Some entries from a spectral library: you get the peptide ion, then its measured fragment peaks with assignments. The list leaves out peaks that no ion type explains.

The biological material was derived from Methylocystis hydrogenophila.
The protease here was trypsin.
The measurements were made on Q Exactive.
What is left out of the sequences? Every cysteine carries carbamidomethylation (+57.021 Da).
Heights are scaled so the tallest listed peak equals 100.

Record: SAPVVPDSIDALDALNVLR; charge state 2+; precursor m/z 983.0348
169.097: 2 int(AP), 169.134: 19 int(PV-CO), 175.119: 3 y1, 197.129: 36 int(PV), 213.087: 2 int(PD),
238.119: 3 b3-H2O, 256.129: 14 b3, 268.166: 1 int(APV), 288.203: 1 y2, 296.197: 23 int(PVV),
300.119: 2 int(PDS), 327.203: 11 a4, 337.187: 11 b4-H2O, 355.198: 28 b4, 426.271: 8 a5,
436.255: 9 b5-H2O, 454.266: 10 b5, 501.316: 2 y4, 528.230: 2 int(PDSID), 599.264: 1 int(PDSIDA),
614.401: 1 y5, 685.436: 11 y6, 747.404: 1 y14-H2O++, 756.406: 11 y14++, 800.463: 6 y7,
805.942: 6 y15++, 904.002: 4 y17++, 913.546: 4 y8, 1099.610: 9 y10, 1212.693: 3 y11,
1299.727: 8 y12, 1414.755: 4 y13, 1493.799: 1 y14-H2O, 1494.796: 2 y14-H2O isotope, 1511.807: 100 y14,
1610.877: 7 y15, 1709.940: 1 y16
Confidence in the match: 99%

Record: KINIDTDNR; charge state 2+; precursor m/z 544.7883
84.081: 100 imm. K-NH3, 86.097: 24 imm. L/I, 87.056: 4 imm. N, 101.108: 16 a1, 158.092: 4 y1-NH3,
175.119: 17 y1, 200.139: 5 int(IN-CO), 214.191: 7 a2, 224.176: 8 b2-H2O, 225.160: 5 b2-NH3,
228.134: 7 int(IN), 242.186: 11 b2, 272.134: 5 y2-NH3, 289.162: 77 y2, 339.202: 10 b3-NH3,
343.161: 3 int(NID), 356.228: 4 b3, 441.318: 7 a4, 469.313: 4 b4, 505.236: 23 y4,
535.788: 5 precursor-H2O++, 536.278: 14 precursor-NH3++, 584.340: 5 b5, 620.263: 29 y5, 733.346: 19 y6,
800.413: 16 b7, 830.363: 9 y7-NH3, 847.390: 95 y7, 960.474: 38 y8
Confidence in the match: 99%